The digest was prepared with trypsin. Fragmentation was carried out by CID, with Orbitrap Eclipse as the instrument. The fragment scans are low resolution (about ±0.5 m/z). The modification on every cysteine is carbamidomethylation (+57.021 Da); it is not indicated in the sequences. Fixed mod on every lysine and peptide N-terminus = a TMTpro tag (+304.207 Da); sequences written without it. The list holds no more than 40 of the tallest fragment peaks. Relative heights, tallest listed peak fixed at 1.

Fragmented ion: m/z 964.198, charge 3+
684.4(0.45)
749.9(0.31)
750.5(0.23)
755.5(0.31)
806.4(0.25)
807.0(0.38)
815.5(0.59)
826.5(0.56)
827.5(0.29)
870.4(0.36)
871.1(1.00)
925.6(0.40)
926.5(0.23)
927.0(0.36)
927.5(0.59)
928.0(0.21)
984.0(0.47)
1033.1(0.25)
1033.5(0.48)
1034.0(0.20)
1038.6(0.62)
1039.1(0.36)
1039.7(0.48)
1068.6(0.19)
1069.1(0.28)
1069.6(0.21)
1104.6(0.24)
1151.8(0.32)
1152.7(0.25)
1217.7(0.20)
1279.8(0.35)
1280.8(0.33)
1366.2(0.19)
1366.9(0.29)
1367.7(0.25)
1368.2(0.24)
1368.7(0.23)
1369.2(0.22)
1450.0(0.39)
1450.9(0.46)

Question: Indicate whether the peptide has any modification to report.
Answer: No, nothing to report.

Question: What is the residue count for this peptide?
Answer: Peptide length = 24 residues.

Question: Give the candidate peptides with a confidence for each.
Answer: ANPLDLCESHGLQILVAAGPELLR (prob. 99%)

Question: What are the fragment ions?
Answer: 684.4 (y6+), 749.9 (b11++), 755.5 (y7+), 806.4 (b12++), 815.5 (b5+), 826.5 (y8+), 827.5 (y8+ isotope), 870.4 (b13++), 925.6 (y9+), 926.5 (y9+ isotope), 927.0 (b14++), 984.0 (b15++), 1033.5 (b16++), 1038.6 (y10+ or y19++), 1069.1 (b17++), 1151.8 (y11+), 1217.7 (b8+), 1279.8 (y12+), 1280.8 (y12+ isotope), 1450.0 (y14+)

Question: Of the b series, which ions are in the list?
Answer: b5, b8, b11, b12, b13, b14, b15, b16 and b17.

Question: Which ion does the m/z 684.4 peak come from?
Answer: m/z 684.4 is assigned as y6+, that is, the last 6 residues (GPELLR), charge 1+.